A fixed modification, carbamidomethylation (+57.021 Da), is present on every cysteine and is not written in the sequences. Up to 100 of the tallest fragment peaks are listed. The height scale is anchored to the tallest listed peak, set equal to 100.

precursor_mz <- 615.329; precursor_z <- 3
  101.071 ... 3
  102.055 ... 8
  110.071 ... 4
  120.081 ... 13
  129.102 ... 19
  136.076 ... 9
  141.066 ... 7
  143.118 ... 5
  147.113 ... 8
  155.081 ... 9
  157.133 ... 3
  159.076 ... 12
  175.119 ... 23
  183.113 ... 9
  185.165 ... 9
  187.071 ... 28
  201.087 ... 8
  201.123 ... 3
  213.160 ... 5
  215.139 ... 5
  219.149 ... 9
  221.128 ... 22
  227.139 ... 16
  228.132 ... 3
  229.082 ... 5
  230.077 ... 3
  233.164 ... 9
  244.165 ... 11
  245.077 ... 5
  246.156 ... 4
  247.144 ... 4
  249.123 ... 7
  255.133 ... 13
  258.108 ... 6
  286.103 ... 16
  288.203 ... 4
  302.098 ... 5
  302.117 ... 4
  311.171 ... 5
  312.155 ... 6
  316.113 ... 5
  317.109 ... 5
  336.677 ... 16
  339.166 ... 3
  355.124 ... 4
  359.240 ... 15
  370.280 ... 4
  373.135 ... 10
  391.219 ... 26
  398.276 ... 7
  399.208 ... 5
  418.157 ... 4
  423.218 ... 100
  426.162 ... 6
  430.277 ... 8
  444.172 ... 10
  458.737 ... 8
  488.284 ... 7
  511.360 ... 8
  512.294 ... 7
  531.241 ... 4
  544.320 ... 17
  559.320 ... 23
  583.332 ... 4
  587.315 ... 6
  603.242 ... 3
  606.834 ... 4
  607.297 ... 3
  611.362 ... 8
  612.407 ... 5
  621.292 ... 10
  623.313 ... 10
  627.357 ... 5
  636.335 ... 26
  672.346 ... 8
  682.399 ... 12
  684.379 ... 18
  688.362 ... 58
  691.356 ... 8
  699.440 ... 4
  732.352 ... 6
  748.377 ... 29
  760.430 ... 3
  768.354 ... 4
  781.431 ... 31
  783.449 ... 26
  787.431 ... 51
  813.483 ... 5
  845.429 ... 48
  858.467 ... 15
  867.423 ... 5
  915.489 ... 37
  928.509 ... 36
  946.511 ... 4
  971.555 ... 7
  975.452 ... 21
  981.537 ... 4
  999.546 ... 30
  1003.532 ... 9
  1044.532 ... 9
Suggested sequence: KIGVLTSGGDAPGM[Oxidation]NAAIR (99%)
Elemental formula: C77H134N24O26S
Theoretical neutral mass: 1842.9622 Da
Share of listed intensity explained: 38%
Bonds covered: 14 of 18
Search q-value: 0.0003
Annotated peaks: y1 at 175.119; internal-GGD at 230.077; y2 at 288.203; internal-PGM[Oxidation] at 302.117; internal-SGGD at 317.109; y3 at 359.240; a4 at 370.280; y8-CH4SO^2 at 391.219; b4 at 398.276; y8^2 at 423.218; y4 at 430.277; y9^2 at 458.737; b5 at 511.360; y5 at 544.320; b6 at 612.407; y6-CH4SO at 627.357; y7-CH4SO at 684.379; y6 at 691.356; b7 at 699.440; y7 at 748.377; y8-CH4SO at 781.431; b9 at 813.483; y8 at 845.429; b10 at 928.509; a11 at 971.555; b11-H2O at 981.537; b11 at 999.546

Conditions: The proteins underwent trypsin digestion. Precursors were fragmented using HCD; instrument: Orbitrap Exploris 480.